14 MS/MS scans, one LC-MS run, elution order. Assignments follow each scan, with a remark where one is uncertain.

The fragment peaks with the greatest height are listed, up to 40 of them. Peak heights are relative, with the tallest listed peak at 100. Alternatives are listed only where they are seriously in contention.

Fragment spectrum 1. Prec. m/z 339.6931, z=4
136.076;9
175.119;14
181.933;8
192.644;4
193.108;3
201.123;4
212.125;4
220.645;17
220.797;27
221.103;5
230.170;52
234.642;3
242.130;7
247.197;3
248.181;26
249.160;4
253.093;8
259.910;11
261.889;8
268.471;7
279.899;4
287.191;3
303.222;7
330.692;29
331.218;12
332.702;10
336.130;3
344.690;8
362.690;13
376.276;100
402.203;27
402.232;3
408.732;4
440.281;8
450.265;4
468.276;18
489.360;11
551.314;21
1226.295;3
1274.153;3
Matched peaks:
* 376.28 = y1
* 489.36 = y2
* 331.22 = b1
* 468.28 = b2
* 234.64 = b2²⁺
* 450.27 = b2-H2O
* 551.31 = b3-CH4SO
* 303.22 = a1
* 440.28 = a2
* 230.17 = tag ion
Ranked matches:
- (tmt)-THM(ox)HDLK(tmt) [0.99]
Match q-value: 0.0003
Protein: Septin-5 (SEPTIN5, Q99719)
Precursor neutral mass: 1354.743 Da

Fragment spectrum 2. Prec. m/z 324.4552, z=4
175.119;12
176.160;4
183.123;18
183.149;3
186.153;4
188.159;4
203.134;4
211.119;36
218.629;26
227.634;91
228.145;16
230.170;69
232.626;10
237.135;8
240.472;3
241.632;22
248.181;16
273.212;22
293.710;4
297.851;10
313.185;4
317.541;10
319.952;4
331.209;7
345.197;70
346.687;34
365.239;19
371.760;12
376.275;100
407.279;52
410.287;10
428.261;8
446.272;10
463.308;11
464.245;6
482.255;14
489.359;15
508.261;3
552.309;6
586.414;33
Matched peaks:
* 376.28 = y1
* 489.36 = y2
* 586.41 = y3
* 293.71 = y3²⁺
* 371.76 = y4²⁺
* 407.28 = y5²⁺
* 317.54 = y6³⁺
* 345.20 = b1
* 482.26 = b2
* 241.63 = b2²⁺
* 237.14 = b4³⁺
* 464.25 = b2-H2O
* 232.63 = b2-H2O²⁺
* 346.69 = b4-NH3²⁺
* 319.95 = parent-H2O⁴⁺
* 228.15 = internal AR
* 230.17 = tag ion
Ranked matches:
- (tmt)-DHARPLK(tmt) [0.99]
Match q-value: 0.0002
Protein: Methionine synthase (MTR, Q99707)
Precursor neutral mass: 1293.792 Da

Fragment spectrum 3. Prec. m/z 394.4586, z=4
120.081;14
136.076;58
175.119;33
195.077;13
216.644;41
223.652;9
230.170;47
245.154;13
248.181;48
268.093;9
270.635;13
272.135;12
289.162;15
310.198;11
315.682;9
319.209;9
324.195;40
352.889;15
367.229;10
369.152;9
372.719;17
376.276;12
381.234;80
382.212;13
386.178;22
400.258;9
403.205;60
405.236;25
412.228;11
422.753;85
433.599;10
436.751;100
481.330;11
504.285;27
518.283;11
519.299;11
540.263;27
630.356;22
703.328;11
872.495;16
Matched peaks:
* 175.12 = y1
* 289.16 = y2
* 403.21 = y3
* 540.26 = y4
* 270.64 = y4²⁺
* 703.33 = y5
* 324.20 = b3²⁺
* 372.72 = b4²⁺
* 872.50 = b5
* 436.75 = b5²⁺
* 518.28 = b6²⁺
* 272.14 = y2-NH3
* 386.18 = y3-NH3
* 630.36 = b3-NH3
* 315.68 = b3-NH3²⁺
* 120.08 = imm. F
* 136.08 = imm. Y
* 230.17 = tag ion
Ranked matches:
- (tmt)-RFNPQYHNNR [0.99]
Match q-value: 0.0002
Protein: SPATS2-like protein (SPATS2L, Q9NUQ6)
Precursor neutral mass: 1573.805 Da

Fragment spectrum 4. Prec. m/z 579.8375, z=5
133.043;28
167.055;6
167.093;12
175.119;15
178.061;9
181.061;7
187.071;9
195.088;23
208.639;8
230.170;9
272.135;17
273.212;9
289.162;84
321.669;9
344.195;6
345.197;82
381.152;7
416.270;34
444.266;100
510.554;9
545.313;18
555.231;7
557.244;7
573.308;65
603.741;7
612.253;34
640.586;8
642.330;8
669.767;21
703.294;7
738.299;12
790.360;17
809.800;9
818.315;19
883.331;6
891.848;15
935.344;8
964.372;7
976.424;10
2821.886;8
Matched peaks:
* 175.12 = y1
* 289.16 = y2
* 555.23 = y8²⁺
* 612.25 = y9²⁺
* 669.77 = y10²⁺
* 738.30 = y11²⁺
* 818.32 = y12²⁺
* 891.85 = y13²⁺
* 640.59 = y14³⁺
* 345.20 = b1
* 444.27 = b2
* 573.31 = b3
* 790.36 = b5
* 976.42 = b7
* 557.24 = b8²⁺
* 272.14 = y2-NH3
* 703.29 = y5-NH3
* 964.37 = y7-NH3
* 603.74 = y9-NH3²⁺
* 809.80 = y12-NH3²⁺
* 883.33 = y13-NH3²⁺
* 416.27 = a2
* 545.31 = a3
* 167.09 = internal GH-CO
* 187.07 = internal GE
* 195.09 = internal GH
* 381.15 = internal GEGH
* 133.04 = imm. C(cam)
* 230.17 = tag ion
Ranked matches:
- (tmt)-DVEC(cam)GEGHFC(cam)HDNQTC(cam)C(cam)RDNR [0.99]
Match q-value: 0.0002
Protein: Progranulin (GRN, P28799)
Precursor neutral mass: 2894.151 Da

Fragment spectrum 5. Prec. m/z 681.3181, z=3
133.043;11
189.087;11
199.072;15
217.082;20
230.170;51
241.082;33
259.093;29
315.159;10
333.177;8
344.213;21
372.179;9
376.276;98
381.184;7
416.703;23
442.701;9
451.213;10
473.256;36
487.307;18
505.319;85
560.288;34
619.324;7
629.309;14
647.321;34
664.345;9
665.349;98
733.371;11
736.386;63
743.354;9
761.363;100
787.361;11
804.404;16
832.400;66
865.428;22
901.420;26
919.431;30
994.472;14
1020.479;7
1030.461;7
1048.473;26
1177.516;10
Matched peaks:
* 376.28 = y1
* 505.32 = y2
* 665.35 = y3
* 333.18 = y3²⁺
* 736.39 = y4
* 865.43 = y5
* 994.47 = y6
* 344.21 = b1
* 473.26 = b2
* 560.29 = b3
* 647.32 = b4
* 761.36 = b5
* 832.40 = b6
* 919.43 = b7
* 1048.47 = b8
* 1177.52 = b9
* 487.31 = y2-H2O
* 629.31 = b4-H2O
* 743.35 = b5-H2O
* 901.42 = b7-H2O
* 1030.46 = b8-H2O
* 619.32 = a4
* 733.37 = a5
* 804.40 = a6
* 1020.48 = a8
* 189.09 = internal ES-CO
* 199.07 = internal ES-H2O
* 217.08 = internal ES
* 241.08 = internal EE-H2O
* 259.09 = internal EE
* 133.04 = imm. C(cam)
* 230.17 = tag ion
Ranked matches:
- (tmt)-NESSNASEEEAC(cam)EK(tmt) [0.99]
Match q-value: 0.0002
Protein: Ran-binding protein 3 (RANBP3, Q9H6Z4)
Precursor neutral mass: 2040.932 Da

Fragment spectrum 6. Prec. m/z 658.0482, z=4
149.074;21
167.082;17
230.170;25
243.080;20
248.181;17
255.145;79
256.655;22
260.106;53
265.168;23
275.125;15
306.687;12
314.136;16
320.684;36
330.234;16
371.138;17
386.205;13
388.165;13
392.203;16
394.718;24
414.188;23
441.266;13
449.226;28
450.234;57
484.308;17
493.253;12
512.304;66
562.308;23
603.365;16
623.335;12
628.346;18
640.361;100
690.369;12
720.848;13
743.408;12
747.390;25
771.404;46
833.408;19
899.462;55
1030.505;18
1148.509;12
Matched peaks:
* 255.15 = y2
* 392.20 = y3
* 449.23 = y4
* 562.31 = y5
* 690.37 = y7
* 747.39 = y8
* 1148.51 = y13
* 441.27 = b2-CH4SO
* 512.30 = b3-CH4SO
* 640.36 = b4-CH4SO
* 771.40 = b5-CH4SO
* 899.46 = b6-CH4SO
* 1030.51 = b7-CH4SO
* 230.17 = tag ion
Ranked matches:
- (tmt)-M(ox)QAQMQMQMQGGDGDGGALGHHV [0.45]
- (tmt)-MQAQM(ox)QMQMQGGDGDGGALGHHV [0.30]
- (tmt)-MQAQMQM(ox)QMQGGDGDGGALGHHV [0.10]
- (tmt)-MQAQMQMQM(ox)QGGDGDGGALGHHV [0.05]
Too few site-determining ions to place the modification firmly.
Protein: Septin-2 (SEPTIN2, Q15019)
Precursor neutral mass: 2628.164 Da

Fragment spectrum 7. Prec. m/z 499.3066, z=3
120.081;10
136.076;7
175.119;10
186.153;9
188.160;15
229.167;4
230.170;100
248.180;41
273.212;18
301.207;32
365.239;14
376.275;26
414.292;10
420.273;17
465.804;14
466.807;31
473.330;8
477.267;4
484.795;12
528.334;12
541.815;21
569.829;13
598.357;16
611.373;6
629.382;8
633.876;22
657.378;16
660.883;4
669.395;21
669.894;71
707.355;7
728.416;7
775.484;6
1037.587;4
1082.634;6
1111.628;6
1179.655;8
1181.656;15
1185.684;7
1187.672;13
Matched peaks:
* 376.28 = y1
* 420.27 = y5²⁺
* 484.80 = y6²⁺
* 1082.63 = y7
* 541.82 = y7²⁺
* 598.36 = y8²⁺
* 301.21 = b1
* 414.29 = b2
* 528.33 = b3
* 657.38 = b4
* 273.21 = a1
* 629.38 = a4
* 230.17 = tag ion
Ranked matches:
- (tmt)-ALNELGRHK(tmt) [0.98]
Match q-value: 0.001
Protein: Zinc finger CCCH domain-containing protein 7B (ZC3H7B, Q9UGR2)
Precursor neutral mass: 1494.898 Da

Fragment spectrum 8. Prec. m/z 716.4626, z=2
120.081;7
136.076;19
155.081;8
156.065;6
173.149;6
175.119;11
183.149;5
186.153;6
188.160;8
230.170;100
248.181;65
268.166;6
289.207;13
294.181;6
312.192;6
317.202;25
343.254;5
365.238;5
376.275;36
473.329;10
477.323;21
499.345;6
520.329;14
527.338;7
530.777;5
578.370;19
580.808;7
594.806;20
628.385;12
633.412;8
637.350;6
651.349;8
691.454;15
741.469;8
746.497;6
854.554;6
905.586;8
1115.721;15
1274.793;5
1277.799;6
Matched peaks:
* 376.28 = y1
* 477.32 = y2
* 578.37 = y3
* 691.45 = y4
* 905.59 = y6
* 1115.72 = y8
* 317.20 = b1
* 527.34 = b3
* 628.39 = b4
* 741.47 = b5
* 854.55 = b6
* 289.21 = a1
* 499.35 = a3
* 294.18 = internal PIT-H2O
* 312.19 = internal PIT
* 230.17 = tag ion
Ranked matches:
- (tmt)-SPITIITTK(tmt) [0.99]
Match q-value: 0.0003
Protein: Host cell factor 1 (HCFC1, P51610)
Precursor neutral mass: 1430.911 Da

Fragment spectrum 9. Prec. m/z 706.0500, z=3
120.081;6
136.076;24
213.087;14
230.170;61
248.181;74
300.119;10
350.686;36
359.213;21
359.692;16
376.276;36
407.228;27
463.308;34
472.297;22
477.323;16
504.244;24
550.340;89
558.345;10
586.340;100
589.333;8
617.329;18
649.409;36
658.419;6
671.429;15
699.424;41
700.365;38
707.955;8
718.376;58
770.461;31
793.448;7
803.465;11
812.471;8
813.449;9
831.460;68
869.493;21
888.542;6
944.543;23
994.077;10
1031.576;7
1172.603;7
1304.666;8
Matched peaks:
* 376.28 = y1
* 463.31 = y2
* 550.34 = y3
* 649.41 = y4
* 812.47 = y5
* 869.49 = y6
* 1172.60 = y9
* 504.24 = b3
* 617.33 = b4
* 718.38 = b5
* 831.46 = b6
* 944.54 = b7
* 1031.58 = b8
* 1304.67 = b11
* 813.45 = b6-H2O
* 589.33 = a4
* 803.47 = a6
* 136.08 = imm. Y
* 230.17 = tag ion
Ranked matches:
- (tmt)-GGC(cam)ITLISSEGYVSSK(tmt) [0.99]
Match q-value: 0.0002
Protein: Polymeric immunoglobulin receptor (PIGR, P01833)
Precursor neutral mass: 2115.128 Da

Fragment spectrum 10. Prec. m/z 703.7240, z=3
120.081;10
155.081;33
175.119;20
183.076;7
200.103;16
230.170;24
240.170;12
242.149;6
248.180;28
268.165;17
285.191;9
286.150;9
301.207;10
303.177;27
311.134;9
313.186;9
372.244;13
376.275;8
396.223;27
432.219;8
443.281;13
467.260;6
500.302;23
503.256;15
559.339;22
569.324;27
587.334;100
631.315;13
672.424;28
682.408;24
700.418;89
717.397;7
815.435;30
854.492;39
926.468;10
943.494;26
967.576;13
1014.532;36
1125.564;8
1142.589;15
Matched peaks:
* 175.12 = y1
* 303.18 = y2
* 432.22 = y3
* 503.26 = y4
* 631.32 = y5
* 815.44 = y7
* 943.49 = y8
* 1014.53 = y9
* 1142.59 = y10
* 301.21 = b1
* 372.24 = b2
* 443.28 = b3
* 500.30 = b4
* 587.33 = b5
* 700.42 = b6
* 854.49 = b8
* 967.58 = b9
* 286.15 = y2-NH3
* 926.47 = y8-NH3
* 1125.56 = y10-NH3
* 569.32 = b5-H2O
* 682.41 = b6-H2O
* 559.34 = a5
* 672.42 = a6
* 155.08 = internal PG
* 200.10 = internal QA
* 242.15 = internal LQ
* 268.17 = internal LPG
* 313.19 = internal LQA
* 396.22 = internal PGLQ
* 467.26 = internal PGLQA
* 230.17 = tag ion
Ranked matches:
- (tmt)-AAAGSLPGLQAQLAQAEQR [0.99]
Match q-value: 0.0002
Protein: FYVE and coiled-coil domain-containing protein 1 (FYCO1, Q9BQS8)
Precursor neutral mass: 2108.150 Da

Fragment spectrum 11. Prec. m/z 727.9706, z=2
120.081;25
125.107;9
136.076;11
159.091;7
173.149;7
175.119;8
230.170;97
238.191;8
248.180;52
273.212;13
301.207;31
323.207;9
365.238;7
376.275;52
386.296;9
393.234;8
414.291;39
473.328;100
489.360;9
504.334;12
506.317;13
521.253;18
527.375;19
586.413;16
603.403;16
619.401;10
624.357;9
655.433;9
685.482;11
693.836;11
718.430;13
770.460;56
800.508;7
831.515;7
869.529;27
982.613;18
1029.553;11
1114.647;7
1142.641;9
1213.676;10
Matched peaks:
* 376.28 = y1
* 473.33 = y2
* 586.41 = y3
* 685.48 = y4
* 800.51 = y5
* 301.21 = b1
* 414.29 = b2
* 527.38 = b3
* 655.43 = b4
* 770.46 = b5
* 869.53 = b6
* 982.61 = b7
* 273.21 = a1
* 386.30 = a2
* 230.17 = tag ion
Ranked matches:
- (tmt)-ALLQDVLPK(tmt) [0.99]
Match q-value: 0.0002
Protein: Carbohydrate sulfotransferase 14 (CHST14, Q8NCH0)
Precursor neutral mass: 1453.927 Da

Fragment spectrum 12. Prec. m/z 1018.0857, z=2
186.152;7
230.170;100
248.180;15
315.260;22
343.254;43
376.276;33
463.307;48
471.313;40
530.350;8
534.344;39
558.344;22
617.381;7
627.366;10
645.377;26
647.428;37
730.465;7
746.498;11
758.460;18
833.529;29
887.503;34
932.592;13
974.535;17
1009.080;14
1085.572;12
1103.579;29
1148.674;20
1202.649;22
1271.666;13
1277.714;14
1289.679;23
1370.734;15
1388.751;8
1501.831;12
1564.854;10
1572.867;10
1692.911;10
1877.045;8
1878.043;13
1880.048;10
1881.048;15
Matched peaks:
* 376.28 = y1
* 463.31 = y2
* 534.34 = y3
* 647.43 = y4
* 746.50 = y5
* 833.53 = y6
* 932.59 = y7
* 1148.67 = y9
* 1277.71 = y10
* 1564.85 = y13
* 1692.91 = y14
* 343.25 = b1
* 471.31 = b2
* 558.34 = b3
* 645.38 = b4
* 758.46 = b5
* 887.50 = b6
* 974.54 = b7
* 1103.58 = b8
* 1202.65 = b9
* 1289.68 = b10
* 1388.75 = b11
* 1501.83 = b12
* 1572.87 = b13
* 627.37 = b4-H2O
* 1085.57 = b8-H2O
* 1271.67 = b10-H2O
* 1370.73 = b11-H2O
* 315.26 = a1
* 530.35 = a3
* 617.38 = a4
* 730.47 = a5
* 1009.08 = parent-H2O²⁺
* 230.17 = tag ion
Ranked matches:
- (tmt)-LQSSLESEVSVLASK(tmt) [0.99]
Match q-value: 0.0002
Protein: Ankycorbin (RAI14, Q9P0K7)
Precursor neutral mass: 2034.157 Da

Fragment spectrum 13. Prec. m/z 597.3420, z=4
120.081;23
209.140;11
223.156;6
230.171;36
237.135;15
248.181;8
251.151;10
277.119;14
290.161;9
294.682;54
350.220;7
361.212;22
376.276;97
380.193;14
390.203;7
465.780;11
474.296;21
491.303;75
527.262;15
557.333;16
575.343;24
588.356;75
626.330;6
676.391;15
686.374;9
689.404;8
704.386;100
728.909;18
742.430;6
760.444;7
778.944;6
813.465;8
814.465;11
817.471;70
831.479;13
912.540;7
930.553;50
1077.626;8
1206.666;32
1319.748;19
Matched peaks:
* 376.28 = y1
* 491.30 = y2
* 588.36 = y3
* 294.68 = y3²⁺
* 689.40 = y4
* 760.44 = y5
* 831.48 = y6
* 465.78 = y7²⁺
* 361.21 = b1
* 474.30 = b2
* 575.34 = b3
* 704.39 = b4
* 817.47 = b5
* 930.55 = b6
* 1077.63 = b7
* 1206.67 = b8
* 1319.75 = b9
* 728.91 = b10²⁺
* 742.43 = y5-H2O
* 813.47 = y6-H2O
* 557.33 = b3-H2O
* 686.37 = b4-H2O
* 912.54 = b6-H2O
* 676.39 = a4
* 209.14 = internal HV-CO
* 223.16 = internal LH-CO
* 237.14 = internal HV
* 251.15 = internal LH
* 277.12 = internal FE
* 350.22 = internal LHV
* 380.19 = internal ELH
* 390.20 = internal LFE
* 527.26 = internal FELH
* 120.08 = imm. F
* 230.17 = tag ion
Ranked matches:
- (tmt)-MLTELLFELHVAATPDK(tmt) [0.99]
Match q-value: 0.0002
Protein: Protein NOXP20 (FAM114A1, Q8IWE2)
Precursor neutral mass: 2385.339 Da

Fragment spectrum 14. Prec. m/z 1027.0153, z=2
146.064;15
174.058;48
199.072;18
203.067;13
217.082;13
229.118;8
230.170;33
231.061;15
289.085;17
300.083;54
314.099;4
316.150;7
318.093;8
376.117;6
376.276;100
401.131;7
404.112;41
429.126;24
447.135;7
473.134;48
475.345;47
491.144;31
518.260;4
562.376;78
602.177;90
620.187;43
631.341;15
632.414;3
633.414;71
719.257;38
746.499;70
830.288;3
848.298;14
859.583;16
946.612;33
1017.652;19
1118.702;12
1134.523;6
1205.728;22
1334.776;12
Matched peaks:
* 376.28 = y1
* 475.35 = y2
* 562.38 = y3
* 633.41 = y4
* 746.50 = y5
* 859.58 = y6
* 946.61 = y7
* 1017.65 = y8
* 1118.70 = y9
* 1205.73 = y10
* 1334.78 = y11
* 174.06 = b1
* 289.09 = b2
* 404.11 = b3
* 491.14 = b4
* 620.19 = b5
* 719.26 = b6
* 848.30 = b7
* 473.13 = b4-H2O
* 602.18 = b5-H2O
* 830.29 = b7-H2O
* 146.06 = a1
* 376.12 = a3
* 199.07 = internal SE-H2O
* 203.07 = internal DS
* 217.08 = internal SE
* 229.12 = internal EV
* 231.06 = internal DD
* 300.08 = internal DDS-H2O
* 316.15 = internal SEV
* 318.09 = internal DDS
* 447.14 = internal DDSE
* 230.17 = tag ion
Ranked matches:
- (ac)-MDDSEVESTASILASVK(tmt) [0.99]
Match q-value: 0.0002
Protein: Catenin delta-1 (CTNND1, O60716)
Precursor neutral mass: 2052.016 Da

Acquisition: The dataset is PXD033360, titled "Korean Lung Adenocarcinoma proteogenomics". Sample from Homo sapiens. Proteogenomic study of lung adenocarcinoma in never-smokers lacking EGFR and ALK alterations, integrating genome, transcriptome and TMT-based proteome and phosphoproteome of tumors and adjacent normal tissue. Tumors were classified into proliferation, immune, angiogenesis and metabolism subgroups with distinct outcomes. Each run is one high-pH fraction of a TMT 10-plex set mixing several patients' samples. Sample conditions: material: lung tissue; clinical group: never-smoker lung adenocarcinoma without EGFR or ALK alteration; extract: tryptic peptides, high-pH reversed-phase fraction, global proteome; fraction: 21. The proteins were cleaved with trypsin. For these measurements the instrument was Q Exactive and fragmentation was done by HCD.